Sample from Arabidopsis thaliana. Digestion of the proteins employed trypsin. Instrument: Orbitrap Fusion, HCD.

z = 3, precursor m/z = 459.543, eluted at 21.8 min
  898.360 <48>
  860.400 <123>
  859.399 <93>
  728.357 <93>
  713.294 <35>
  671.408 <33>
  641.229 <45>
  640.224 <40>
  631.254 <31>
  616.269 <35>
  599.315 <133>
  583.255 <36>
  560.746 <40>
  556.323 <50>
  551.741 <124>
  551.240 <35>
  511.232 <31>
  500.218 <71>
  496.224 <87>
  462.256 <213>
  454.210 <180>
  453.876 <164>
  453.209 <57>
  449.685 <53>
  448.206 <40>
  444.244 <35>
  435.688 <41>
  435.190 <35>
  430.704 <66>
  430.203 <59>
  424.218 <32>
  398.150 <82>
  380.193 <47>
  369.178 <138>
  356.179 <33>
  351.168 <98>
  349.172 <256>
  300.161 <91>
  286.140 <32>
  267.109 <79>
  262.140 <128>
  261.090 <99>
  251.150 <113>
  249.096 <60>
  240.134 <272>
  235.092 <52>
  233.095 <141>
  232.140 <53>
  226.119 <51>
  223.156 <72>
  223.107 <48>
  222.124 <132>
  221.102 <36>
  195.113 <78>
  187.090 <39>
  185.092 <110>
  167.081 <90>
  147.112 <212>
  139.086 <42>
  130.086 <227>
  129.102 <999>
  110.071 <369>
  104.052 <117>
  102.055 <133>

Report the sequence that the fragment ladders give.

The precursor sits at m/z 459.543 with charge 3+, so the neutral mass is 1375.607 Da.

y ions read from the C-terminal end; the starting point is water plus a proton (19.018):
y1 147.112: +128.094 = K
y2 262.140: +115.028 = D
y3 349.172: +87.032 = S
y4 462.256: +113.084 = L/I
y5 599.315: +137.059 = H
y6 728.357: +129.042 = E
y7 859.399: +131.042 = M
Subtracting the last y ion from MH+: 517.22 = a stretch of undetermined residues

These singly charged ions give only part of the sequence: <517.22>MEHLSDK. Mass does not tell L from I, so L stands for either.

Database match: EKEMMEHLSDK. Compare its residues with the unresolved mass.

Gap 517.22 -> EKEM (517.221)
Total: 1375.611 Da calculated, 1375.607 Da from the precursor.

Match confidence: very strong
What each peak is: 129.102 -> y1-H2O+ | 110.071 -> H immonium | 240.134 -> b2-H2O+ | 349.172 -> y3+ | 130.086 -> y1-NH3+ | 462.256 -> y4+ | 147.112 -> y1+ | 233.095 -> int(EM-CO) | 369.178 -> b3-H2O+ | 102.055 -> a1+ | 599.315 -> y5+ | 262.140 -> y2+ | 104.052 -> M immonium | 251.150 -> int(HL) | 185.092 -> b3-H2O++ | 261.090 -> int(EM) | 859.399 -> y7+ | 728.357 -> y6+ | 300.161 -> y5++ | 398.150 -> int(MEH) | 267.109 -> int(EH) | 223.156 -> int(HL-CO) | 500.218 -> b4-H2O+ | 249.096 -> int(EH-H2O) | 430.203 -> y7++ | 453.209 -> int(HLSD) | 380.193 -> int(EHL) | 551.240 -> y9-H2O++ | 444.244 -> y4-H2O+ | 631.254 -> b5-H2O+ | 511.232 -> int(MEHL)